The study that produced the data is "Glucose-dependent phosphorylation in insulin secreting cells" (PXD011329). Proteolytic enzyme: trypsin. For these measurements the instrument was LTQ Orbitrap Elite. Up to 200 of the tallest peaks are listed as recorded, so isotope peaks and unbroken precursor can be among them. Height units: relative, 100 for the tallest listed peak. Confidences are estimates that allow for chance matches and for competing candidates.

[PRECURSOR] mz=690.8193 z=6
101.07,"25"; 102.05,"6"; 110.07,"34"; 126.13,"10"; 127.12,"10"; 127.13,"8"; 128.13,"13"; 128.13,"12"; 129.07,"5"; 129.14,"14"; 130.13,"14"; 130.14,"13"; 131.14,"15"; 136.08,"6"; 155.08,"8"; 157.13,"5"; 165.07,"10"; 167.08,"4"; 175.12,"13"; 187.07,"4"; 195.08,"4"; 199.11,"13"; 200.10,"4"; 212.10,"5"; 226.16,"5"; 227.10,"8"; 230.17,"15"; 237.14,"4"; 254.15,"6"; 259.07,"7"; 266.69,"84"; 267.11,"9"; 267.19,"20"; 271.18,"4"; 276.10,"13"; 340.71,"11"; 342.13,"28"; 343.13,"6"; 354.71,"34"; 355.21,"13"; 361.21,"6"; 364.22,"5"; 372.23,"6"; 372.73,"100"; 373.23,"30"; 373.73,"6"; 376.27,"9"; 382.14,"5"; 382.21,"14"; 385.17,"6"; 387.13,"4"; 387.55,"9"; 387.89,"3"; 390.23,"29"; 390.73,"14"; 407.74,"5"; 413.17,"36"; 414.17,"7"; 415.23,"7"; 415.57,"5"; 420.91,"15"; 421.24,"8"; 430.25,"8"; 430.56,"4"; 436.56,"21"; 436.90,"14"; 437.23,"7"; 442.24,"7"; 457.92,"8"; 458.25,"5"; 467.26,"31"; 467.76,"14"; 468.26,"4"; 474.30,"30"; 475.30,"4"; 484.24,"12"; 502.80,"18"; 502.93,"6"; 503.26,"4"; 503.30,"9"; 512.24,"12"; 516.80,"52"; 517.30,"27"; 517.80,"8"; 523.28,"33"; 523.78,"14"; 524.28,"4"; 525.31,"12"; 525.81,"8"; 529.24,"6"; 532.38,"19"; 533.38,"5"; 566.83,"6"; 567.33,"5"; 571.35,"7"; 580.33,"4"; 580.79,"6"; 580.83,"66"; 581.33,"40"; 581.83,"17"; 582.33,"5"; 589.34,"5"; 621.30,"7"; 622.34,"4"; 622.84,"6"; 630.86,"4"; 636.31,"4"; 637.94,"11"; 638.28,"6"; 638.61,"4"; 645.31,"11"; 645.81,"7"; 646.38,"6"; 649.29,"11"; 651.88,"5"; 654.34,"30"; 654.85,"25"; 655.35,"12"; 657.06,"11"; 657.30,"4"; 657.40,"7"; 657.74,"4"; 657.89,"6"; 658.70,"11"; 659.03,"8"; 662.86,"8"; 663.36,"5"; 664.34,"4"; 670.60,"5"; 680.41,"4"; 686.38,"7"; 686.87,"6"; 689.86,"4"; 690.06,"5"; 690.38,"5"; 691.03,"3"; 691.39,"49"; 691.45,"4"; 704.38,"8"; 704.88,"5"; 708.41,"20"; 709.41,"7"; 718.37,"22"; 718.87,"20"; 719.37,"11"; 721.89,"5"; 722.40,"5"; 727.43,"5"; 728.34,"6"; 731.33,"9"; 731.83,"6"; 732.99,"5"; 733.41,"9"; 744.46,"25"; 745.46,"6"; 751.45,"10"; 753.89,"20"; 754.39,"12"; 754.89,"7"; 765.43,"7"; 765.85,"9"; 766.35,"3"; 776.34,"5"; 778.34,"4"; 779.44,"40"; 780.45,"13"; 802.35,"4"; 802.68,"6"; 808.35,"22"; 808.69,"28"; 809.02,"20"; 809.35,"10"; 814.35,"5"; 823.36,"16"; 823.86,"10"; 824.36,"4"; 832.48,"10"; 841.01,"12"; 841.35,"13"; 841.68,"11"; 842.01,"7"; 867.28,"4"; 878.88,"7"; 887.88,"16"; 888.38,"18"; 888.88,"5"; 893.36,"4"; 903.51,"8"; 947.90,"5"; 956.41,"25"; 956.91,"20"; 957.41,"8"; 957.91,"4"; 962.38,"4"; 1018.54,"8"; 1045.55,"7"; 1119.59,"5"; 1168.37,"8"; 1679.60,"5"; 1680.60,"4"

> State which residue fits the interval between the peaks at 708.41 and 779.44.
Peak-to-peak difference 71.03; matches alanine (A), residue mass 71.04.

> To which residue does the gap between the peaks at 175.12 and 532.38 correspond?
That is a gap of 357.26, so it matches lysine (K) with a TMT 6/10/11-plex tag (residue mass 357.26).

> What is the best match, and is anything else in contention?
(tmt)-MLPHAPGVQM(ox)QAIPEDAVHEDS(ph)GDEDGEDPDK(tmt)R (confidence 0.99)

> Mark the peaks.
[(175.12, "y1+ +R"), (532.38, "y2+ +K(tmt)"), (266.69, "y2++"), (744.46, "y4+ +PD"), (372.73, "y4++"), (430.25, "y5++ +D"), (1045.55, "y7+ +GE"), (523.28, "y7++"), (580.79, "y8++ +D"), (645.31, "y9++ +E"), (731.33, "y11++ +GD"), (670.60, "y15+++"), (841.01, "y20+++"), (361.21, "b1+ +(tmt)-M"), (474.30, "b2+ +L"), (571.35, "b3+ +P"), (708.41, "b4+ +H"), (354.71, "b4++"), (779.44, "b5+ +A"), (390.23, "b5++"), (467.26, "b7++ +PG"), (516.80, "b8++ +V"), (580.83, "b9++ +Q"), (654.34, "b10++ +M(ox)"), (718.37, "b11++ +Q"), (753.89, "b12++ +A"), (727.43, "y4-NH3+"), (364.22, "y4-NH3++"), (636.31, "y9-H2O++"), (765.85, "y12-H3PO4++"), (823.36, "y13-H3PO4++"), (887.88, "y14-H3PO4++"), (956.41, "y15-H3PO4++"), (680.41, "a4+"), (751.45, "a5+"), (155.08, "int(PG)"), (187.07, "int(DA)"), (199.11, "int(PE-CO)"), (200.10, "int(QA)"), (227.10, "int(PE)"), (237.14, "int(VH)"), (254.15, "int(PGV)"), (267.11, "int(HE)"), (276.10, "int(QM(ox))"), (342.13, "int(PED)"), (382.14, "int(HED)"), (382.21, "int(PGVQ)"), (413.17, "int(PEDA)"), (512.24, "int(PEDAV)"), (529.24, "int(PGVQM(ox))"), (649.29, "int(PEDAVH)"), (657.30, "int(PGVQM(ox)Q)"), (101.07, "immonium Q"), (102.05, "immonium E"), (110.07, "immonium H"), (230.17, "cleaved tag"), (126.13, "reporter"), (127.12, "reporter"), (127.13, "reporter"), (128.13, "reporter"), (128.13, "reporter"), (129.14, "reporter"), (130.13, "reporter"), (130.14, "reporter"), (131.14, "reporter"), (267.19, "y2++ iso1"), (343.13, "int(PED) iso1"), (355.21, "b4++ iso1"), (373.23, "y4++ iso1"), (373.73, "y4++ iso2"), (390.73, "b5++ iso1"), (414.17, "int(PEDA) iso1"), (467.76, "b7++ iso1"), (468.26, "b7++ iso2"), (475.30, "b2+ iso1"), (517.30, "b8++ iso1"), (517.80, "b8++ iso2"), (523.78, "y7++ iso1"), (524.28, "y7++ iso2"), (533.38, "y2+ iso1"), (581.33, "b9++ iso1"), (581.83, "b9++ iso2"), (582.33, "b9++ iso3"), (645.81, "y9++ iso1"), (654.85, "b10++ iso1"), (655.35, "b10++ iso2"), (709.41, "b4+ iso1"), (718.87, "b11++ iso1"), (719.37, "b11++ iso2"), (731.83, "y11++ iso1"), (745.46, "y4+ iso1"), (754.39, "b12++ iso1"), (754.89, "b12++ iso2"), (766.35, "y12-H3PO4++ iso1"), (780.45, "b5+ iso1"), (823.86, "y13-H3PO4++ iso1"), (824.36, "y13-H3PO4++ iso2"), (841.35, "y20+++ iso1"), (841.68, "y20+++ iso2"), (842.01, "y20+++ iso3"), (888.38, "y14-H3PO4++ iso1"), (888.88, "y14-H3PO4++ iso2"), (956.91, "y15-H3PO4++ iso1"), (957.41, "y15-H3PO4++ iso2"), (957.91, "y15-H3PO4++ iso3")]

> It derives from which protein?
histone deacetylase (Hdac2, B1WBY8), residues 431 to 463 (not unique: other genes encoding it, 1).

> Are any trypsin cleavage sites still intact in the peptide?
Yes; the enzyme missed 1, after K32.